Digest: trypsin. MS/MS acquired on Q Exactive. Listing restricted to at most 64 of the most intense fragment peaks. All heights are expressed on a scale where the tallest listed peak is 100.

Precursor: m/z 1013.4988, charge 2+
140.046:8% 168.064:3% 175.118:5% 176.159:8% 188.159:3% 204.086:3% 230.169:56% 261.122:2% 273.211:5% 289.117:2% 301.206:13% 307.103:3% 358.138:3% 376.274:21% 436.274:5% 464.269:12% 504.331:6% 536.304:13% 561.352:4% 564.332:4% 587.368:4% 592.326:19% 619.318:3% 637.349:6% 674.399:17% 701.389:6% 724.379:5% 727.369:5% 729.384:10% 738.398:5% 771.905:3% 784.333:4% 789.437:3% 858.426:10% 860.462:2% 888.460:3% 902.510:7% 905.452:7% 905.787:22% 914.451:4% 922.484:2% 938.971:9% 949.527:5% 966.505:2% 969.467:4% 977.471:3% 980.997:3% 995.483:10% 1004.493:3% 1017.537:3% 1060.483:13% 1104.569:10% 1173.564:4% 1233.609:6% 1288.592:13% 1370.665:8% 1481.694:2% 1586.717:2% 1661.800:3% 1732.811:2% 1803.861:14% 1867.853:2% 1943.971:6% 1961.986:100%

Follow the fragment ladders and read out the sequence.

The precursor's neutral mass is 2024.983 Da, given m/z 1013.4988 and charge 2+.

For the y series, read from the C-terminus and start from water plus a proton (19.018):
y1 376.274: +357.256 = K(+229.16)
y2 504.331: +128.057 = Q
y4 738.398: +234.067 = a mass that would fit M(+15.99) + S
y6 966.505: +228.107 = a mass that would fit D + L/I, or E + V, or M + P
From the last y ion to the intact peptide (MH+): 1059.49 = an unresolved gap

Starting from a proton (1.007), the b series reads from the N-terminus:
b1 301.206: +300.199 = A with the terminal +229.16
b2 464.269: +163.063 = Y
b3 592.326: +128.057 = Q
b4 729.384: +137.058 = H
b5 858.426: +129.042 = E
b7 1060.483: +202.057 = a mass that would fit D + S
b8 1173.564: +113.081 = L/I
b9 1288.592: +115.028 = D

Partial sequence: (+229.16)-AYQHE(202.057 Da)LD(234.067 Da)QK(+229.16). Read L as L or I.

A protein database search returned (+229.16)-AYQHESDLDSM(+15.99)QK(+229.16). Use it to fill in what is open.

202.057 = SD (calculated 202.059)
234.067 = SM(+15.99) (calculated 234.067)
Calculated mass 2024.988 Da; observed 2024.983 Da.

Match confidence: 0.99
Fragment matches:
230.169  intact tag
273.211  a1+
301.206  b1+
376.274  y1+
436.274  a2+
464.269  b2+
504.331  y2+
564.332  a3+
587.368  y3-CH4SO+
592.326  b3+
674.399  y4-CH4SO+
701.389  a4+
729.384  b4+
738.398  y4+
858.426  b5+
902.510  y6-CH4SO+
966.505  y6+
1004.493  p-H2O++
1017.537  y7-CH4SO+
1060.483  b7+
1104.569  y8-CH4SO+
1173.564  b8+
1233.609  y9-CH4SO+
1288.592  b9+
1370.665  y10-CH4SO+
1586.717  b12-CH4SO+